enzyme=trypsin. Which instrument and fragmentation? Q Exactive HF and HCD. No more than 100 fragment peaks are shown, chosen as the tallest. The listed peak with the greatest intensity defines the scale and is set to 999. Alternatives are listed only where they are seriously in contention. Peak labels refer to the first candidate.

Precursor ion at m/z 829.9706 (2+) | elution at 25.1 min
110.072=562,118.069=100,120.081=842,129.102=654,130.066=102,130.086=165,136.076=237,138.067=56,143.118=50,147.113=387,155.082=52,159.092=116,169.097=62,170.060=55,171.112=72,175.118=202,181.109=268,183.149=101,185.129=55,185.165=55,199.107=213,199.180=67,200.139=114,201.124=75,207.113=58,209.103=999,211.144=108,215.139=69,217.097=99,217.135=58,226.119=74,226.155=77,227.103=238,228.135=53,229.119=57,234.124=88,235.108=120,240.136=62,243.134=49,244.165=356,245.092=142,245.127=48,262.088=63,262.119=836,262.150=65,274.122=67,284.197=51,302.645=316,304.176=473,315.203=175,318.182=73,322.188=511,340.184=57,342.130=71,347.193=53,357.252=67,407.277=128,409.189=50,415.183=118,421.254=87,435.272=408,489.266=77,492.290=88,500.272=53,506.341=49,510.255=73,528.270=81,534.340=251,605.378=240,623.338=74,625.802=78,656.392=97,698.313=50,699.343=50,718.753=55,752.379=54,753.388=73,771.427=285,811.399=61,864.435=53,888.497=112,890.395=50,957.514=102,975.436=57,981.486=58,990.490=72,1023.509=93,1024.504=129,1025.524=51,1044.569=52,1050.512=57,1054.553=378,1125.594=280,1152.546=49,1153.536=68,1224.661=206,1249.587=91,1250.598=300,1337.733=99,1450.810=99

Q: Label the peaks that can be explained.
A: {"147.113": "y1 +K", "244.165": "y2 +P", "357.252": "y3 +L", "771.427": "y7", "957.514": "y8 +W", "1054.553": "y9 +P", "1125.594": "y10 +A", "1224.661": "y11 +V", "1337.733": "y12 +I", "209.103": "b2 +HA", "322.188": "b3 +L", "435.272": "b4 +I", "534.340": "b5 +V", "605.378": "b6 +A", "888.497": "b8 +PW", "129.102": "y1-H2O", "130.086": "y1-NH3", "226.155": "y2-H2O", "304.176": "b3-H2O", "181.109": "a2", "407.277": "a4", "506.341": "a5", "143.118": "int VA-CO", "169.097": "int AP", "171.112": "int VA", "183.149": "int LP-CO", "185.129": "int AL", "199.107": "int PT", "201.124": "int DL-CO", "211.144": "int LP", "229.119": "int DL", "284.197": "int IVA", "415.183": "int PTTD", "528.270": "int PTTDL", "698.313": "int PWPTTD", "110.072": "immonium H", "159.092": "immonium W"}

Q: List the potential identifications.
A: HALIVAPWPTTDLPK, probability 0.99